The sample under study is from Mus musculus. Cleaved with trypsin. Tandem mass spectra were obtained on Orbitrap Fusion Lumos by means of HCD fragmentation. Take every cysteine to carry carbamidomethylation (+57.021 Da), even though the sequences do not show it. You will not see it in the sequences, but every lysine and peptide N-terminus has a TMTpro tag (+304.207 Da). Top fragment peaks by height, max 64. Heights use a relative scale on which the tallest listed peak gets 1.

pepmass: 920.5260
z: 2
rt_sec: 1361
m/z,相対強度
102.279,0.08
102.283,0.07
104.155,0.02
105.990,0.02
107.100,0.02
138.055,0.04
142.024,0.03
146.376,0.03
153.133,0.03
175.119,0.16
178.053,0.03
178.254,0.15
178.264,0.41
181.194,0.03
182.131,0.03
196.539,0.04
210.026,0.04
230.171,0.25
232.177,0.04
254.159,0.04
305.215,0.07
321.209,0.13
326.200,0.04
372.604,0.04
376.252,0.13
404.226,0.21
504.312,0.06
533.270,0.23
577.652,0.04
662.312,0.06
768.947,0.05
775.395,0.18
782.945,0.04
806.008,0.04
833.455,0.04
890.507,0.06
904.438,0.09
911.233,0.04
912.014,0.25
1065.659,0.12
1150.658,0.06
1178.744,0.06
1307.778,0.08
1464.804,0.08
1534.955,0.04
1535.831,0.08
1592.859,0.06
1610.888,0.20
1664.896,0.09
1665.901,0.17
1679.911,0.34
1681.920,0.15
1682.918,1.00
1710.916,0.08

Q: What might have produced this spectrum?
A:
1. AQKELEEQTR (0.99)

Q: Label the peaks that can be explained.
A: y1 (175.119), whole tag (305.215), b1 (376.252), y3 (404.226), b2 (504.312), y4 (533.270), y5 (662.312), y6 (775.395), b8^2+ (782.945), y7 (904.438), p-NH3^2+ (912.014), b4 (1065.659), b5 (1178.744), b6 (1307.778), y9 (1464.804)

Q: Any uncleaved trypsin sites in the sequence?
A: missed=1; after K3.

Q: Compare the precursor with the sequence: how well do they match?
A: The calculated m/z is 920.5246, so the error is +1.5 ppm.